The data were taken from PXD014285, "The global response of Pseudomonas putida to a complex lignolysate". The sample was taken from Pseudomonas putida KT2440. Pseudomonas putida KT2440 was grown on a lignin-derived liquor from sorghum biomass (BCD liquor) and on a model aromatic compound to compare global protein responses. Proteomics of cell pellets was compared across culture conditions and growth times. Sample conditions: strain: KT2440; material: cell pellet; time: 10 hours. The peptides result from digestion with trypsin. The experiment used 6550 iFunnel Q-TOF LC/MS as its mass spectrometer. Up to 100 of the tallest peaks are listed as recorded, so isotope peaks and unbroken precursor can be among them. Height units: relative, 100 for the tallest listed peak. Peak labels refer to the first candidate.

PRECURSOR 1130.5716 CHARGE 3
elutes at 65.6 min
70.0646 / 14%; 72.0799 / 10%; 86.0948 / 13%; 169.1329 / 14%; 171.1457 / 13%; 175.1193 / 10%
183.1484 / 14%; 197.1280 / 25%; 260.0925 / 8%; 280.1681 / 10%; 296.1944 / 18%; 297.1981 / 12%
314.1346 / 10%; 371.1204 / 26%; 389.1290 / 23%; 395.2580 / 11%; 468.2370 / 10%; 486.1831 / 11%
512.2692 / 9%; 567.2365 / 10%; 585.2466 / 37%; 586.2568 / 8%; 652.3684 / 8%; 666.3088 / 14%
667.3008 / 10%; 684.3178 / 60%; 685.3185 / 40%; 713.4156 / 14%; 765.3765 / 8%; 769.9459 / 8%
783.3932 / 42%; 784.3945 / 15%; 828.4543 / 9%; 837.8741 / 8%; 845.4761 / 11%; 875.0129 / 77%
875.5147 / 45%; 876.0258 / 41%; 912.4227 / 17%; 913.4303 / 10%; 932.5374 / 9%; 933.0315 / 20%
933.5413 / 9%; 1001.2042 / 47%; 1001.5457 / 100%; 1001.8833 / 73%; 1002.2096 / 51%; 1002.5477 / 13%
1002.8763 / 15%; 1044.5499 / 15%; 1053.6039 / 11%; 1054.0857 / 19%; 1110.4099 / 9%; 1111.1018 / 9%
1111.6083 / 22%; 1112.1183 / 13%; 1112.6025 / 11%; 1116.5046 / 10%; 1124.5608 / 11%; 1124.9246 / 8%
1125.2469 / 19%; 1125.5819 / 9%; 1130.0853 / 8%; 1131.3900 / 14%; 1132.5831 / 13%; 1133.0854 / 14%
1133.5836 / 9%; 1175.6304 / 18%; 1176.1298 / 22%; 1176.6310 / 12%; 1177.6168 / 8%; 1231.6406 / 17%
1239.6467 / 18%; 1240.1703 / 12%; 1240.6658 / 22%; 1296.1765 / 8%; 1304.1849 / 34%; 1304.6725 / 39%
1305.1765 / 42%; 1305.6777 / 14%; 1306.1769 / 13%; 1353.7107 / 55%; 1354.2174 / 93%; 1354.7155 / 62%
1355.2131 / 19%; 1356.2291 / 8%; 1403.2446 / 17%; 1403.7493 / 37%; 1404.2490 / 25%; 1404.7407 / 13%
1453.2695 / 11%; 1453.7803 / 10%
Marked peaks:
| m/z | ion |
|---|---|
| 175.1193 | y(1) +R |
| 845.4761 | y(7) |
| 713.4156 | y(12)²⁺ |
| 769.9459 | y(13)²⁺ +L |
| 875.0129 | y(15)²⁺ +PI |
| 932.5374 | y(16)²⁺ +D |
| 1053.6039 | y(18)²⁺ +EI |
| 1111.1018 | y(19)²⁺ +D |
| 1175.6304 | y(20)²⁺ +E |
| 1239.6467 | y(21)²⁺ +Q |
| 1304.1849 | y(22)²⁺ +E |
| 1353.7107 | y(23)²⁺ +V |
| 1403.2446 | y(24)²⁺ +V |
| 260.0925 | b(3) +GDS |
| 389.1290 | b(4) +E |
| 486.1831 | b(5) +P |
| 585.2466 | b(6) +V |
| 684.3178 | b(7) +V |
| 783.3932 | b(8) +V |
| 912.4227 | b(9) +E |
| 828.4543 | y(7)-NH3 |
| 371.1204 | b(4)-H2O |
| 567.2365 | b(6)-H2O |
| 666.3088 | b(7)-H2O |
| 765.3765 | b(8)-H2O |
| 1124.5608 | precursor-H2O³⁺ |
| 1124.9246 | precursor-NH3³⁺ |
| 169.1329 | int. PV-CO |
| 197.1280 | int. PV |
| 296.1944 | int. PVV |
| 314.1346 | int. SEP |
| 652.3684 | int. PVVVEQ |
| 70.0646 | imm P |
| 72.0799 | imm V |
| 86.0948 | imm L/I |
| 685.3185 | b(7) iso1 |
| 784.3945 | b(8) iso1 |
| 875.5147 | y(15)²⁺ iso1 |
| 913.4303 | b(9) iso1 |
| 1111.6083 | y(19)²⁺ iso1 |
| 1112.1183 | y(19)²⁺ iso2 |
| 1176.1298 | y(20)²⁺ iso1 |
| 1176.6310 | y(20)²⁺ iso2 |
| 1354.2174 | y(23)²⁺ iso1 |
| 1354.7155 | y(23)²⁺ iso2 |
| 1355.2131 | y(23)²⁺ iso3 |
| 1403.7493 | y(24)²⁺ iso1 |
| 1404.2490 | y(24)²⁺ iso2 |
| 1404.7407 | y(24)²⁺ iso3 |
Likeliest peptide: GDSEPVVVEQEDEIDPILLRPVDDLELTVR (99%)
Chemical formula: C147H241N37O54
Error: -9.4 ppm
Protein match: DNA-directed RNA polymerase subunit alpha (rpoA, Q88QL1)
Residues: 235-264
Organism: Pseudomonas putida
Residues the ladder does not order: G1-S3, E13-I14, P16-I17, L19-D23, D24-V29